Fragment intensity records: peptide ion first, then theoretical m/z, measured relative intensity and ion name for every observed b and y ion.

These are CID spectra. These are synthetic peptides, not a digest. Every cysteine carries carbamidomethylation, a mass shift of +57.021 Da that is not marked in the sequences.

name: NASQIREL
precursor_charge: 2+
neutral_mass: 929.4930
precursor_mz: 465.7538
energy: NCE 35
peak_mz: [186.087, 273.119, 329.698, 373.214, 400.206, 401.178, 408.732, 417.246, 514.262, 530.330, 658.388, 745.420, 816.457]
relInt: [368, 66, 26, 118, 26, 79, 118, 315, 118, 315, 315, 999, 13]
assignment: ["b2", "b3", "y5^2", "y6^2", "b7^2", "b4", "y7^2", "y3", "b5", "y4", "y5", "y6", "y7"]

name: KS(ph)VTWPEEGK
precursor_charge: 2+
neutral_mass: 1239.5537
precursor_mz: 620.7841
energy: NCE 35
peak_mz: [204.134, 280.140, 296.101, 333.177, 341.652, 373.179, 390.178, 462.219, 473.237, 496.217, 519.221, 559.272, 682.296, 745.352, 779.349, 846.399, 908.391, 945.468, 1037.434, 1094.455, 1112.466]
relInt: [70, 20, 40, 90, 10, 10, 10, 20, 30, 50, 30, 999, 190, 160, 30, 160, 70, 170, 60, 30, 90]
assignment: ["y2", "y5^2", "b2", "y3", "b5^2", "y6^2", "b6^2", "y4", "y8^2", "b4", "b8^2", "y5", "b5", "y6", "b6", "y7", "b7", "y8", "b8", "b9", "y9"]

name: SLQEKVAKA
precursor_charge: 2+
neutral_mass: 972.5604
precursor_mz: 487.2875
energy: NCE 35
peak_mz: [201.123, 218.150, 289.187, 329.182, 343.198, 378.716, 387.229, 388.255, 442.764, 443.771, 458.225, 516.350, 586.320, 645.393, 685.388, 756.425, 773.452]
relInt: [280, 150, 120, 80, 260, 999, 450, 140, 210, 140, 130, 220, 50, 420, 310, 699, 509]
assignment: ["b2", "y2", "y3", "b3", "b6^2", "b7^2", "y7^2", "y4", "b8^2", "y8^2", "b4", "y5", "b5", "y6", "b6", "b7", "y7"]

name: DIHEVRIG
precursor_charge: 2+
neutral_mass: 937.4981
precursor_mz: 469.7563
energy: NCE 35
peak_mz: [345.224, 355.701, 366.177, 375.698, 412.243, 432.240, 444.293, 495.220, 573.336, 594.288, 710.394, 750.389]
relInt: [40, 999, 120, 80, 260, 40, 140, 50, 270, 20, 90, 10]
assignment: ["y3", "y6^2", "b3", "b6^2", "y7^2", "b7^2", "y4", "b4", "y5", "b5", "y6", "b6"]

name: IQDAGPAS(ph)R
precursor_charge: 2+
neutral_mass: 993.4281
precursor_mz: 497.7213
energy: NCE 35
peak_mz: [175.119, 242.150, 255.607, 342.117, 357.177, 413.154, 428.214, 441.179, 485.235, 510.207, 567.229, 638.266, 653.325, 753.293]
relInt: [20, 480, 10, 40, 220, 40, 170, 150, 110, 90, 260, 210, 20, 999]
assignment: ["y1", "b2", "y4^2", "y2", "b3", "y3", "b4", "y8^2", "b5", "y4", "y5", "y6", "b7", "y7"]

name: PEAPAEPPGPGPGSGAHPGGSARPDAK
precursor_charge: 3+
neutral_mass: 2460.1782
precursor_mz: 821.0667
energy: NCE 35
peak_mz: [298.140, 395.193, 466.230, 478.251, 595.272, 753.852, 789.378, 808.400, 836.911, 885.438, 933.964, 955.496, 998.485, 1034.004, 1082.530, 1118.049, 1122.525]
relInt: [60, 10, 10, 20, 190, 10, 10, 20, 30, 30, 999, 50, 30, 20, 320, 70, 40]
assignment: ["b3", "b4", "b5", "y10^2", "b6", "b17^2", "b8", "y18^2", "y19^2", "y20^2", "y21^2", "y10", "y22^2", "y23^2", "y24^2", "y25^2", "b25^2"]

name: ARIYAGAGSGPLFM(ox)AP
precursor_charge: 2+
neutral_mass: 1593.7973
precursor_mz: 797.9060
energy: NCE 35
peak_mz: [334.143, 341.230, 481.212, 504.293, 557.804, 575.330, 594.296, 631.338, 632.352, 691.348, 703.389, 704.856, 740.374, 748.370, 760.410, 762.387, 835.402, 847.442, 892.423, 904.464, 963.460, 1001.516, 1020.482, 1091.519, 1114.600, 1254.582, 1261.669, 1367.666, 1408.704, 1479.741]
relInt: [40, 20, 40, 70, 10, 100, 20, 60, 80, 160, 190, 310, 999, 90, 70, 20, 30, 120, 120, 100, 20, 20, 90, 50, 180, 20, 160, 20, 80, 30]
assignment: ["y3", "b3", "y4", "b4", "b12^2", "b5", "y5", "b13^2", "b6", "y6", "b7", "b14^2", "b15^2", "y7", "b8", "y15^2", "y8", "b9", "y9", "b10", "y10", "b11", "y11", "y12", "b12", "y13", "b13", "y14", "b14", "b15"]

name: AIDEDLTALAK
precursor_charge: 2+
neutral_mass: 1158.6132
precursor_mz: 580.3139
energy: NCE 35
peak_mz: [185.128, 218.150, 300.155, 331.234, 402.271, 429.198, 488.253, 503.319, 544.225, 616.403, 657.309, 731.430, 758.357, 829.394, 860.472, 942.478, 975.499, 1013.515]
relInt: [140, 80, 80, 70, 150, 60, 100, 200, 150, 140, 90, 290, 80, 70, 220, 140, 999, 70]
assignment: ["b2", "y2", "b3", "y3", "y4", "b4", "y9^2", "y5", "b5", "y6", "b6", "y7", "b7", "b8", "y8", "b9", "y9", "b10"]

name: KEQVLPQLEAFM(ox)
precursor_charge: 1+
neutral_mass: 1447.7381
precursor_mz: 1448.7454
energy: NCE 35
peak_mz: [598.356, 626.285, 695.409, 823.467, 851.397, 936.551, 964.481, 1063.549, 1065.594, 1136.631, 1191.608, 1283.699, 1320.650]
relInt: [100, 30, 20, 90, 809, 220, 150, 10, 410, 450, 30, 999, 30]
assignment: ["b5", "y5", "b6", "b7", "y7", "b8", "y8", "y9", "b9", "b10", "y10", "b11", "y11"]

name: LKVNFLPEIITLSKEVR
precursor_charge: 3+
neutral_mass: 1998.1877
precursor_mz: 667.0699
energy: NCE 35
peak_mz: [242.186, 274.187, 301.687, 341.255, 358.229, 403.230, 416.748, 455.298, 471.276, 473.290, 527.818, 529.832, 531.325, 584.360, 594.353, 602.366, 618.357, 634.884, 642.880, 691.426, 699.422, 715.450, 731.441, 772.956, 798.990, 812.503, 829.977, 832.489, 863.511, 879.512, 913.045, 941.545, 943.559, 945.573, 1054.630, 1058.657, 1167.714, 1187.699, 1284.752]
relInt: [20, 200, 10, 10, 10, 60, 60, 210, 20, 40, 60, 80, 80, 40, 30, 90, 230, 90, 679, 10, 320, 140, 110, 999, 30, 40, 20, 230, 300, 130, 30, 100, 90, 110, 70, 20, 20, 10, 60]
assignment: ["b2", "y2", "b5^2", "b3", "b6^2", "y3", "y7^2", "b4", "b8^2", "y8^2", "b9^2", "y9^2", "y4", "b10^2", "y10^2", "b5", "y5", "b11^2", "y11^2", "b12^2", "y12^2", "b6", "y6", "y13^2", "b14^2", "b7", "y14^2", "y7", "b15^2", "y15^2", "b16^2", "b8", "y16^2", "y8", "b9", "y9", "b10", "y10", "y11"]

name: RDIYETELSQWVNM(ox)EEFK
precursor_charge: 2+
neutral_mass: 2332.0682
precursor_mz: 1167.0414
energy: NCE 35
peak_mz: [677.325, 778.373, 813.345, 907.416, 912.413, 1020.500, 1098.492, 1107.532, 1235.590, 1313.583, 1421.670, 1426.667, 1520.738, 1634.781, 1656.757, 1781.816, 1910.859]
relInt: [214, 71, 214, 500, 143, 571, 285, 500, 642, 214, 500, 214, 999, 285, 143, 71, 143]
assignment: ["b5", "b6", "y6", "b7", "y7", "b8", "y8", "b9", "b10", "y10", "b11", "y11", "b12", "b13", "y13", "b14", "b15"]